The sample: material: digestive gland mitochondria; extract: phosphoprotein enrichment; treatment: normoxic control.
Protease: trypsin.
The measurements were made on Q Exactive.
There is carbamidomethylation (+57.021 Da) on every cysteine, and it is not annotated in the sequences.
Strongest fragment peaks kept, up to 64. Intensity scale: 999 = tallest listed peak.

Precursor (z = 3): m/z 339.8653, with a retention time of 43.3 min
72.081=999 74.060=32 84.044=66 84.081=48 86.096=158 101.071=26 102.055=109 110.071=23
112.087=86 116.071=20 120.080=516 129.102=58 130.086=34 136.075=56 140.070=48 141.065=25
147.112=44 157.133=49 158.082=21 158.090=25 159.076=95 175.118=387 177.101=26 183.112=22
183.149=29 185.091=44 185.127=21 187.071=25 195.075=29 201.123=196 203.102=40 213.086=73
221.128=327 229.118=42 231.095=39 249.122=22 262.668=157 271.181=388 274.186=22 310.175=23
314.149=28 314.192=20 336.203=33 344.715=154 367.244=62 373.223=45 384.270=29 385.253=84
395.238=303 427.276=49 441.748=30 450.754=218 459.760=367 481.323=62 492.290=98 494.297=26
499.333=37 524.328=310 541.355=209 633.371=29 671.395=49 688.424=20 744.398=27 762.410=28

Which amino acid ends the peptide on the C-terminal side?
R (arginine).

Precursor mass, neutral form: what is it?
1016.574 Da, the result of (m/z minus 1.00728) times 3.

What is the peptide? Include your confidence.
VETFPLRR
Reliability: firm, 99%
Lower-ranked matches: nothing close

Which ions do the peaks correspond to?
  72.081 Imm-V
  74.060 Imm-T
  84.044 Imm-E-H2O
  86.096 Imm-L/I
  102.055 Imm-E
  112.087 Imm-R-NH3
  120.080 Imm-F
  158.090 y1-NH3
  175.118 y1
  201.123 a2
  203.102 internal-ET-CO
  213.086 internal-ET-H2O
  221.128 internal-TF-CO
  229.118 b2
  231.095 internal-ET
  249.122 internal-TF
  262.668 y4-NH3^2+
  271.181 y4^2+
  314.192 y2-NH3
  336.203 y5-NH3^2+
  344.715 y5^2+
  367.244 internal-PLR
  395.238 y6^2+
  427.276 y3-NH3
  450.754 y7-H2O^2+
  459.760 y7^2+
  524.328 y4-NH3
  541.355 y4
  671.395 y5-NH3
  688.424 y5

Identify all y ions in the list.
y1, y4, y5, y6 and y7.

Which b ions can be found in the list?
b2.